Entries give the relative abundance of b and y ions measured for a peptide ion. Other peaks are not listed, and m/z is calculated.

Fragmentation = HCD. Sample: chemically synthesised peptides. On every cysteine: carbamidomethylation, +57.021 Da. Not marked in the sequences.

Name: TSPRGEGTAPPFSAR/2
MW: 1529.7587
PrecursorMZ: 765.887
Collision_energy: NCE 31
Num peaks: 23
175.119 78 y1
189.087 13 b2
246.156 8 y2
333.188 8 y3
442.241 33 b4
477.736 14 b10^2
526.262 10 b11^2
577.309 8 y5
628.305 55 b6
643.312 17 b13^2
671.847 74 y13^2
674.362 98 y6
715.363 17 y14^2
745.399 41 y7
786.374 15 b8
846.447 10 y8
857.411 100 b9
903.468 67 y9
954.464 10 b10
1032.511 12 y10
1089.532 70 y11
1198.585 22 b12
1356.654 31 b14

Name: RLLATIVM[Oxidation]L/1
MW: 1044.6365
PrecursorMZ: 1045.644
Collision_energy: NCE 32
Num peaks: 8
270.192 24 b2
279.137 25 y2
383.277 24 b3
454.314 59 b4
555.361 39 b5
668.445 35 b6
767.514 100 b7
914.549 46 b8

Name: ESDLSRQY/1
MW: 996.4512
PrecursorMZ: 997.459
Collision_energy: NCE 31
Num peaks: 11
310.140 8 y2
332.109 18 b3
445.193 6 b4
466.241 4 y3
532.225 3 b5
553.273 5 y4
666.357 100 y5
688.326 30 b6
781.384 8 y6
816.385 16 b7
868.416 25 y7

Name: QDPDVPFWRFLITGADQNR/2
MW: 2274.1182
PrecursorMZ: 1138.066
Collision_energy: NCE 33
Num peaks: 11
175.119 3 y1
417.220 16 y3
555.241 1 b5
660.306 1 y6
761.354 2 y7
860.950 7 y14^2
874.438 1 y8
910.484 69 y15^2
1016.524 100 y17^2
1134.590 3 y10
1615.827 2 b13

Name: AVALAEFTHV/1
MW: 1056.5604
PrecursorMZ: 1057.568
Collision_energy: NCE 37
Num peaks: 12
171.113 53 b2
242.150 99 b3
255.145 100 y2
355.234 25 b4
356.193 25 y3
426.271 13 b5
503.261 8 y4
555.314 8 b6
632.304 4 y5
702.382 2 b7
703.341 3 y6
816.425 1 y7

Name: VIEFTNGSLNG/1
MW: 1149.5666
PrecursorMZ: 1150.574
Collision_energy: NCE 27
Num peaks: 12
190.082 20 y2
213.160 67 b2
303.166 22 y3
342.202 100 b3
489.271 35 b4
561.263 41 y6
590.318 56 b5
662.310 79 y7
704.361 30 b6
761.383 92 b7
809.379 30 y8
848.415 69 b8

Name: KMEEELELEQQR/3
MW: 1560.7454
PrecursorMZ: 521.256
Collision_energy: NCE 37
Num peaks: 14
175.119 29 y1
260.143 5 b2
303.178 20 y2
337.185 2 y5^2
389.185 12 b3
431.236 66 y3
518.228 11 b4
560.279 100 y4
647.271 44 b5
673.363 88 y5
760.355 29 b6
802.405 26 y6
889.397 24 b7
1002.481 2 b8

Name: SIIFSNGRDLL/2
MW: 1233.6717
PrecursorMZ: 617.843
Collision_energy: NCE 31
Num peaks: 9
132.102 5 y1
201.123 48 b2
314.207 20 b3
573.336 7 y5
687.378 17 y6
774.410 61 y7
921.479 100 y8
990.500 5 b9
1034.563 52 y9

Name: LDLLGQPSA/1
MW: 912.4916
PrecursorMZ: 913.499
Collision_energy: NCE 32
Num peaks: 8
177.087 16 y2
229.118 32 b2
274.140 87 y3
342.202 100 b3
402.198 3 y4
455.286 17 b4
512.308 9 b5
640.366 12 b6

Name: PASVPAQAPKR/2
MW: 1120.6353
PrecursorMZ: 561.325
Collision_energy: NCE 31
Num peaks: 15
169.097 12 b2
175.119 6 y1
256.129 24 b3
355.198 11 b4
384.230 12 y7^2
400.267 2 y3
433.764 2 y8^2
471.304 3 y4
512.799 1 y10^2
599.362 2 y5
670.399 3 y6
767.452 100 y7
866.521 5 y8
953.553 14 y9
1024.590 5 y10

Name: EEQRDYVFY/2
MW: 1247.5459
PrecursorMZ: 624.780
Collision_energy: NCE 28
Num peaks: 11
182.081 30 y1
329.150 44 y2
411.175 4 b6^2
460.709 3 b7^2
543.252 2 b4
658.279 5 b5
821.342 24 b6
862.409 1 y6
920.411 100 b7
990.468 3 y7
1067.479 31 b8